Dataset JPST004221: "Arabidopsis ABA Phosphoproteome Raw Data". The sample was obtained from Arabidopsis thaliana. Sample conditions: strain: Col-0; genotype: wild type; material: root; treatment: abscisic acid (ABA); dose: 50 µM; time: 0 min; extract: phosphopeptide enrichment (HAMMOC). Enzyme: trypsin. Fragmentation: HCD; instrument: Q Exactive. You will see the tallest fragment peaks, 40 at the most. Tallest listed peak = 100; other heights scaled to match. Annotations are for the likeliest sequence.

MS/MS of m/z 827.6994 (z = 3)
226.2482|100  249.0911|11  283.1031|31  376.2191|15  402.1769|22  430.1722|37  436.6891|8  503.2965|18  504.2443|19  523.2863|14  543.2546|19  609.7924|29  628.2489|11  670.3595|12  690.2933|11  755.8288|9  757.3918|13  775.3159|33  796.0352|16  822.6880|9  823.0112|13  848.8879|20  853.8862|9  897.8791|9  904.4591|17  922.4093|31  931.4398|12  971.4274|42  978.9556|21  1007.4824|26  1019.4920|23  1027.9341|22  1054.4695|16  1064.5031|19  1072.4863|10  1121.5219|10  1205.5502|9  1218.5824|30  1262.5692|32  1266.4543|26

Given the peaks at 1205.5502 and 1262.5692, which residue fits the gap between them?
A difference of 57.0190 is observed; it matches glycine (G), residue mass 57.0215.

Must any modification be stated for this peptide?
Yes (oxidation on M10).

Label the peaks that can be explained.
376.2191 y3 +TQK, 523.2863 y4 +F, 670.3595 y5 +F, 757.3918 y6 +S, 904.4591 y7 +F, 1019.4920 y8 +D, 1205.5502 y10 +GE, 1262.5692 y11 +G, 755.8288 y13²⁺ +TM(ox), 853.8862 y15²⁺ +PV, 628.2489 b5, 775.3159 b6 +F, 436.6891 b7²⁺ +P, 1072.4863 b9 +VT, 1054.4695 b9-H2O

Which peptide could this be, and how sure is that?
NNFHDFPVTM(ox)GGEDFSFFTQK (prob. 99%)

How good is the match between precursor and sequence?
Referenced to the computed m/z of 827.6987, the error is +0.8 ppm.

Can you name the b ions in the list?
b5, b6, b7 and b9.

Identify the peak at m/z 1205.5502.
The peak at m/z 1205.5502 is the ion y10, which here means the last 10 residues (GEDFSFFTQK), charge 1+.